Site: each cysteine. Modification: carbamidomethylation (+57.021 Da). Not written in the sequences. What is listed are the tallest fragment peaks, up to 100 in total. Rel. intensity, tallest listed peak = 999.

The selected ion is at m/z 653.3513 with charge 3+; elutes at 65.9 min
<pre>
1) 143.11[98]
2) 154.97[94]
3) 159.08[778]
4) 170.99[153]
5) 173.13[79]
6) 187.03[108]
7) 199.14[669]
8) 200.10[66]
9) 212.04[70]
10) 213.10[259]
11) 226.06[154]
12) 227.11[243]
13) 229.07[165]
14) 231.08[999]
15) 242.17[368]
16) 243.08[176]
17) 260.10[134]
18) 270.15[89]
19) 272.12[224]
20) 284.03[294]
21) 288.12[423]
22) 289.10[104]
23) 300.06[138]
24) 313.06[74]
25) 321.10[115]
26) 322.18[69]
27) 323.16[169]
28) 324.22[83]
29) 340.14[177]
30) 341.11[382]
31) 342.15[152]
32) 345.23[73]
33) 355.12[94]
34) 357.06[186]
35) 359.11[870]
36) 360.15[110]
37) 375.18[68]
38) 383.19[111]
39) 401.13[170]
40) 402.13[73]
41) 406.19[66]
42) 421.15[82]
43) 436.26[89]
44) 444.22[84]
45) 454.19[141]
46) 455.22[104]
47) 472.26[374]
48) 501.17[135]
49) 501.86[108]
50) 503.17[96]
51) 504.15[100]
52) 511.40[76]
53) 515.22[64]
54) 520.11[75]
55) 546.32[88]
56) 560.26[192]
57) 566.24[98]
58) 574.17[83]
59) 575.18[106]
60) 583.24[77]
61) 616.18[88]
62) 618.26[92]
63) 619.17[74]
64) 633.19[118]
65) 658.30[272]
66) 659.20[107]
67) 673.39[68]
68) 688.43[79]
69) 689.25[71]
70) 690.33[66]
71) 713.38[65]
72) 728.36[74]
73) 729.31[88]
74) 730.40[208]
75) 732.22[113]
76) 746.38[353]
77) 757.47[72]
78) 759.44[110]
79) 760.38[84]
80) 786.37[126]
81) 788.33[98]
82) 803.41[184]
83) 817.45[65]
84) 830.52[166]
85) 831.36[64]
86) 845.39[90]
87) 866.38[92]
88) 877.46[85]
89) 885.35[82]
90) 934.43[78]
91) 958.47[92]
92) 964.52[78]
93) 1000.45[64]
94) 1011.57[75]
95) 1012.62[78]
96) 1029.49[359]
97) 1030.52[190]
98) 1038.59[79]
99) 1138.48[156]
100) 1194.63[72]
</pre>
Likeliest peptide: LLNNKYPDAVATWLKPD
Estimated confidence: high
Theoretical neutral mass: 1957.0309 Da
Precursor error: +0.6 ppm
Explained intensity: 46%
Cleavages seen: 12 of 16
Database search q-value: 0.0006
Neutral mass: 1957.032 Da
Assignments: 231.08 y2 +PD | 359.11 y3 +K | 472.26 y4 +L | 658.30 y5 +W | 759.44 y6 +T | 830.52 y7 +A | 1000.45 y9 +AV | 688.43 y12 2+ +YPD | 866.38 y15 2+ +NNK | 227.11 b2 +LL | 341.11 b3 +N | 583.24 b5 +NK | 746.38 b6 +Y | 958.47 b8 +PD | 1029.49 b9 +A | 515.22 b9 2+ | 454.19 y4-H2O | 1194.63 y11-H2O | 323.16 b3-H2O | 566.24 b5-NH3 | 728.36 b6-H2O | 729.31 b6-NH3 | 1011.57 b9-H2O | 199.14 a2 | 159.08 immonium W | 360.15 y3 iso1 | 659.20 y5 iso1 | 831.36 y7 iso1 | 1030.52 b9 iso1

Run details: Digestion of the proteins employed trypsin. Fragmented using HCD. The fragment scans are low resolution (about ±0.5 m/z).